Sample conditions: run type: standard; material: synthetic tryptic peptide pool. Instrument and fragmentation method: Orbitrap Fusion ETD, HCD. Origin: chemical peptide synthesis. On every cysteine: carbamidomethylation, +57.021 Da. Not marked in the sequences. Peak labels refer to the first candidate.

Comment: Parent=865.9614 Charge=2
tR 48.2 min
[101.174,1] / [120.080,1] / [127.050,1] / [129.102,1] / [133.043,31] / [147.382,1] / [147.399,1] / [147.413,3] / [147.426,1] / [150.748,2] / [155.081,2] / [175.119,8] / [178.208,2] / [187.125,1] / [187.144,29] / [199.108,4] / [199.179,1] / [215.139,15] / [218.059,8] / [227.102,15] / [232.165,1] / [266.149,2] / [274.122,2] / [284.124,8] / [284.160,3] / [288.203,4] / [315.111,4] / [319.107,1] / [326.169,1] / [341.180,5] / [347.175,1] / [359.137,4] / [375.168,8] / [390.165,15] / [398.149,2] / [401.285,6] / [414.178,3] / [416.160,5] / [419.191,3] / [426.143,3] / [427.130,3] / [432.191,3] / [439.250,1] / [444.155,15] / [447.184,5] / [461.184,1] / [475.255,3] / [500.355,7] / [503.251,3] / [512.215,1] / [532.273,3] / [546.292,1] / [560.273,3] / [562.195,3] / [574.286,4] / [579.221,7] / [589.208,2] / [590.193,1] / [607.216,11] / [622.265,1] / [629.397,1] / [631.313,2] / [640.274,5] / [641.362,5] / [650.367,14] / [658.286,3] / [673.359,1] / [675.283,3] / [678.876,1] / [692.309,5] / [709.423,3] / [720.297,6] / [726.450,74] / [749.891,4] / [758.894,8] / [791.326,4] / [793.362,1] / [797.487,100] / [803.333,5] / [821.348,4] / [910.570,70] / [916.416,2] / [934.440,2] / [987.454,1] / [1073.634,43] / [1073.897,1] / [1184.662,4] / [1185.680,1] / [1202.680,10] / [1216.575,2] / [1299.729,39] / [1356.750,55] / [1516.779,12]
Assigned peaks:
175.119  y_1
288.203  y_2
401.285  y_3
500.355  y_4
629.397  y_5
726.450  y_6
797.487  y_7
910.570  y_8
1073.634  y_9
1202.680  y_10
1299.729  y_11
650.367  y_11(2+)
274.122  b_2
432.191  b_4
658.286  b_6
821.348  b_7
934.440  b_8
709.423  y_6-NH3
1184.662  y_10-H2O
641.362  y_11-H2O(2+)
414.178  b_4-H2O
640.274  b_6-H2O
803.333  b_7-H2O
916.416  b_8-H2O
987.454  b_9-H2O
793.362  a_7
199.108  int TP
218.059  int CG
227.102  int PE
319.107  int CGT
326.169  int PEV
390.165  int PEY
416.160  int CGTP
439.250  int PEVL
503.251  int PEYI
574.286  int PEYIA
133.043  imm(C(cam))
1185.680  y_10-H2O+i
Possible identities:
#1 LCGTPEYIAPEVLLR 0.80
#2 LCTGPEYIAPEVLLR 0.20
The peaks leave doubt about the order of one residue pair.
Measured neutral mass: 1729.908 Da